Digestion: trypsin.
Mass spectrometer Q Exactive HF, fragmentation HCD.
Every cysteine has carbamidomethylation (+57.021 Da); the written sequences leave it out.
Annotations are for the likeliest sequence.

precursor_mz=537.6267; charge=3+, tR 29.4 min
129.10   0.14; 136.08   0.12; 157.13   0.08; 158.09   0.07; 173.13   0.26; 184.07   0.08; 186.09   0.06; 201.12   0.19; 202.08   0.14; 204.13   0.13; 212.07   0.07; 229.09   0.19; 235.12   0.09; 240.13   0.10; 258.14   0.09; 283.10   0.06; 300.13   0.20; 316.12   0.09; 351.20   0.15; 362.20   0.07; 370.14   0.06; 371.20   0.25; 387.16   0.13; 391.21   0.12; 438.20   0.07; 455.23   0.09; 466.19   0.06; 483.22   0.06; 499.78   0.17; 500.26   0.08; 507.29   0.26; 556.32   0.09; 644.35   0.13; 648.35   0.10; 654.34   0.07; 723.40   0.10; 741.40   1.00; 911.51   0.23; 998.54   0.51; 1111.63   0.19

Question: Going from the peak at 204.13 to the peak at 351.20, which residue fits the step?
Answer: The gap amounts to 147.07; the matching residue is phenylalanine (F) at residue mass 147.07.

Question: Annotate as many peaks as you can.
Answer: 204.13: y2, 351.20: y3, 507.29: y5, 644.35: y6, 741.40: y7, 371.20: y7^2+, 911.51: y9, 998.54: y10, 499.78: y10^2+, 1111.63: y11, 556.32: y11^2+, 201.12: b2, 129.10: y1-H2O, 483.22: b5-NH3, 173.13: a2, 158.09: int NA-CO, 184.07: int SN-H2O, 186.09: int NA, 202.08: int SN, 229.09: int NN, 235.12: int PH, 240.13: int LSG-H2O, 258.14: int LSG, 300.13: int NNA, 316.12: int SNN, 387.16: int SNNA, 391.21: int PHGV

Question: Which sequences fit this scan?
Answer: LSNNALSGLPHGVFGK (99%)

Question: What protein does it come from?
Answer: Carboxypeptidase N subunit 2 (CPN2, A0A8M1F2X0, Ursus maritimus), residues 200 to 215.